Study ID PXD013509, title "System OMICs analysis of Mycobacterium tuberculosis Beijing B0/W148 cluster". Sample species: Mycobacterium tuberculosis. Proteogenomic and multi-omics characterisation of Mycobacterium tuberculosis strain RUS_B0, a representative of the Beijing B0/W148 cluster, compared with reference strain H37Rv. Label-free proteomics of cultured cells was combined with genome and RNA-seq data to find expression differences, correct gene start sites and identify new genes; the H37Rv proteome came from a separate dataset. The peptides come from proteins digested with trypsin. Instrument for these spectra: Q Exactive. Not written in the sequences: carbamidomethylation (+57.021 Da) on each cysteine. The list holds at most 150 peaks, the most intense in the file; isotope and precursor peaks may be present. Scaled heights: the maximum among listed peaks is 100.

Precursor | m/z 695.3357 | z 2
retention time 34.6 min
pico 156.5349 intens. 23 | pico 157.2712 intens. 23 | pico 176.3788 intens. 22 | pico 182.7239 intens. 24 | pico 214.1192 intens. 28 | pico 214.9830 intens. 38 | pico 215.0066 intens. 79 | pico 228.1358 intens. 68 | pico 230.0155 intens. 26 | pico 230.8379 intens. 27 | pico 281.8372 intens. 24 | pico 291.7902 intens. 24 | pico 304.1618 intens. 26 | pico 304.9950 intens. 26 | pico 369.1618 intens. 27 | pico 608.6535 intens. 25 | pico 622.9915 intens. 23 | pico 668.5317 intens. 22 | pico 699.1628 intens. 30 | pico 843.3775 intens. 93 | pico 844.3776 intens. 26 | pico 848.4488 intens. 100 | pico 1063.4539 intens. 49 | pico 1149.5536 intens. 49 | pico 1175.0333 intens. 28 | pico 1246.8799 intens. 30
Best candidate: INVGYPSPEEER, probability 90%
Modifications: none; Molecular formula: C60H92N16O22; Backbone bonds with an ion: 4 of 11; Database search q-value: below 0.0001; From protein: Chaperone MoxR1 (moxR1, Q79FN7); Location: 205-216; Taxon: Mycobacterium tuberculosis; Neutral mass: 1388.657 Da
Annotated peaks: 843.3775 is y7 | 228.1358 is b2 | 1063.4539 is y9 | 304.1618 is y2 | 844.3776 is y7 isotope